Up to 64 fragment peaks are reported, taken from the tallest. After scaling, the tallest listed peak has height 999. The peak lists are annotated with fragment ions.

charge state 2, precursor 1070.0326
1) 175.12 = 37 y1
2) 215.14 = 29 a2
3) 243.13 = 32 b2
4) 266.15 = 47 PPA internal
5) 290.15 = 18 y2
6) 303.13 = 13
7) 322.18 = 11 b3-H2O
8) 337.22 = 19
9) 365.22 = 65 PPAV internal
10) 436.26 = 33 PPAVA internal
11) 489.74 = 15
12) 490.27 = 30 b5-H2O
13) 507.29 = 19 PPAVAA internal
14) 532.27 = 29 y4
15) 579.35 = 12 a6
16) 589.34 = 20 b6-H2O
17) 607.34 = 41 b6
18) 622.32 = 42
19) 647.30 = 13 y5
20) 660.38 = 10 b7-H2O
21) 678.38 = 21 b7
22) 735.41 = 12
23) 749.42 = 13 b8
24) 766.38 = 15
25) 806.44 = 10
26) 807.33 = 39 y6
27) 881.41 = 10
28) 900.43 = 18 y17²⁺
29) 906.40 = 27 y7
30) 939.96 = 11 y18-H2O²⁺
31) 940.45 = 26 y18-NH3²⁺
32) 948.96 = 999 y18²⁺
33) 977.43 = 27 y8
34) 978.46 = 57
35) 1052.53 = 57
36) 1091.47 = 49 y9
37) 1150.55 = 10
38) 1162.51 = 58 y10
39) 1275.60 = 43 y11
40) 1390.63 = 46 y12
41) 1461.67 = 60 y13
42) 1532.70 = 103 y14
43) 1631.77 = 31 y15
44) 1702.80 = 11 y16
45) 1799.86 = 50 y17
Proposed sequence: ELPPAVAADLANAVC(+57.02)DLEDR [good, 90%]
Calculated monoisotopic mass: 2138.0314 Da; Precursor error: +9.0 ppm; Explained intensity: 89%; Observed mass: 2138.051 Da; Stretches of unproven order: E1-L2, L17-E18

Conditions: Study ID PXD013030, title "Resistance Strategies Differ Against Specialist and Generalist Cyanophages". The sample: organism: Synechococcus; treatment: cyanophage infection. Proteolysis was carried out with trypsin. The measurements used Q Exactive as the mass spectrometer and HCD for fragmentation.